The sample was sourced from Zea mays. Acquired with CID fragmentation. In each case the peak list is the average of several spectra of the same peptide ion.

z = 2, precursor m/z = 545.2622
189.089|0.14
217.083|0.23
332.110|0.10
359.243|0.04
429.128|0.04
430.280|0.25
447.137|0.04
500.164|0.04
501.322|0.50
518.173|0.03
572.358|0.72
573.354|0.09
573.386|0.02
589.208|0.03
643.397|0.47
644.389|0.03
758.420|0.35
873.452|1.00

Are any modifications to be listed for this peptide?
No, nothing to report.

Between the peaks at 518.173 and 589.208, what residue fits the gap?
The distance between the peaks is 71.035, which fits the residue mass of alanine (A), 71.037.

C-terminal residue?
It is arginine (R).

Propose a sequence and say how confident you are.
SEDDAAAAALR (confidence 0.99)

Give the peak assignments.
a2 189.089, b2 217.083, b3 332.110, y3 359.243, b4-H2O 429.128, y4 430.280, b4 447.137, b5-H2O 500.164, y5 501.322, b5 518.173, y6 572.358, y6 M+1 573.354, b6 589.208, y7 643.397, y8 758.420, y9 873.452

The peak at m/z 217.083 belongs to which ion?
That's b2 at m/z 217.083, in other words the first 2 residues (SE), charge 1+.

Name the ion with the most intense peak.
At m/z 873.452 the ion is y9, which denotes the last 9 residues (DDAAAAALR), charge 1+.